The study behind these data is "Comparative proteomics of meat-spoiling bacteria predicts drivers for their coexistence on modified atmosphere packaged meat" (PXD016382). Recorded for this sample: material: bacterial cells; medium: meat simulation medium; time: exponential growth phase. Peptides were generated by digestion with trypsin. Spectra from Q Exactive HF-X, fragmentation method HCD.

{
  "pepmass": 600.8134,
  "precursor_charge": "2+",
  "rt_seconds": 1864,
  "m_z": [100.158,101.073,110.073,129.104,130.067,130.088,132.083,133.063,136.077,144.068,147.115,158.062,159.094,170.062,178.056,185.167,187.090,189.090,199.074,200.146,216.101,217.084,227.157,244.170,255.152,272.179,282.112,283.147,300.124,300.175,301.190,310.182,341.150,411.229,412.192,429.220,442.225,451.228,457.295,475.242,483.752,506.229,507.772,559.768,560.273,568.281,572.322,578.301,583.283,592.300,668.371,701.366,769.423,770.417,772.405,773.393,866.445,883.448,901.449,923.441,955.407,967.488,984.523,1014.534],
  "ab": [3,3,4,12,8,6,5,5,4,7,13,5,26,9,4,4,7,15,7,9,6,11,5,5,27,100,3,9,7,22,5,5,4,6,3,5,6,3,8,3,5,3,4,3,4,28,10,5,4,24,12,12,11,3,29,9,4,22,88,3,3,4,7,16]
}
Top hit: WIEAEDRPGK
ID confidence: very strong
Share of listed intensity explained: 55%; Backbone bonds with an ion: 8 of 9; Protein match: M3 family oligoendopeptidase (RAK27_06750, A0AAW9JS55); Protein positions: 348-357; Organism: Carnobacterium maltaromaticum; Observed mass: 1199.612 Da; Stretches of unproven order: P8-G9
Interpreted peaks:
ion	m/z
y1	147.12
y3	301.19
y4	457.30
y5	572.32
y6	701.37
y7	772.41
y8	901.45
y8++	451.23
y9	1014.53
y9++	507.77
b2	300.18
b3	429.22
y1-H2O	129.10
y1-NH3	130.09
y8-H2O++	442.23
a2	272.18
parent-NH3++	592.30
Imm-W	159.09